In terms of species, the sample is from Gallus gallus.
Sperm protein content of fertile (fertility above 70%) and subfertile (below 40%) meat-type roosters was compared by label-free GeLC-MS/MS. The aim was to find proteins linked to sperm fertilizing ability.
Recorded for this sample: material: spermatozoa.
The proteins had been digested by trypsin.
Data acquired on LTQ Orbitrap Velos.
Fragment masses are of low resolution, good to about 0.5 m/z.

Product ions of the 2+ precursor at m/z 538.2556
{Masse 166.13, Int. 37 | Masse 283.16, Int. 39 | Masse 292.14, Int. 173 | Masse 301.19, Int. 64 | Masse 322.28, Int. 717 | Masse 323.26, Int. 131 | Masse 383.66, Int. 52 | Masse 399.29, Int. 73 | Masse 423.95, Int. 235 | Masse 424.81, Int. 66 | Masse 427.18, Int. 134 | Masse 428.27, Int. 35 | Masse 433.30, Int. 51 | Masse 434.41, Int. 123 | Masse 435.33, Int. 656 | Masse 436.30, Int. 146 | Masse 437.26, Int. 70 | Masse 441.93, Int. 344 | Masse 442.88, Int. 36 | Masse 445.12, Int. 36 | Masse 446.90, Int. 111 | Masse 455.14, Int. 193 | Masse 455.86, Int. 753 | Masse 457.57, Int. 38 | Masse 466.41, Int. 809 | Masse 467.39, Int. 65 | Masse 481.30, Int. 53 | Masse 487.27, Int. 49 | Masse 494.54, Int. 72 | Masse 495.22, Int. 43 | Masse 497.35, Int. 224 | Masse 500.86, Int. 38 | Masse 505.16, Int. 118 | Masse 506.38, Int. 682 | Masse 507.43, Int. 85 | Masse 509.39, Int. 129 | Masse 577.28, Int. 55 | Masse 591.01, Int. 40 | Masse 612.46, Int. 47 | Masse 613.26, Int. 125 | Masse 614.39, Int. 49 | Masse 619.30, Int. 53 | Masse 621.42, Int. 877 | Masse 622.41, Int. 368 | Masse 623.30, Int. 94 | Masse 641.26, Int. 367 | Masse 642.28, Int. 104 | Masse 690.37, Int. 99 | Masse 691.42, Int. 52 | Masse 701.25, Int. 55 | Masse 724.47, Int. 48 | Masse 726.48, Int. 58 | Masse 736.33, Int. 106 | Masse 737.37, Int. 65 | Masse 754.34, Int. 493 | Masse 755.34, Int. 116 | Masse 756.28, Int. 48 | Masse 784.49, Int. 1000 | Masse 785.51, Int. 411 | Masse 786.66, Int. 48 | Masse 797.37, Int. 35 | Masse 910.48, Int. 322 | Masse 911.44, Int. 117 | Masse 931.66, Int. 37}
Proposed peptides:
1. SGM[Oxidation]YWIRF	almost certain
Elemental formula: C51H70N12O12S; Precursor mass error: +0.9 ppm; Explained intensity: 68%; Backbone bonds with an ion: 6 of 7; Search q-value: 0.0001; Precursor neutral mass: 1074.497 Da
Marked peaks:
y1: 166.13
y2: 322.28
y3: 435.33
y4: 621.42
y5: 784.49
y6++: 466.41
b3: 292.14
b4: 455.14
b5: 641.26
b6: 754.34
b7: 910.48
b7++: 455.86
b6-H2O: 736.33
a4: 427.18
a5: 613.26
y3 13C: 436.30
y4 13C: 622.41
b5 13C: 642.28
b6-H2O 13C: 737.37
b6 13C: 755.34
y5 13C: 785.51
b7 13C: 911.44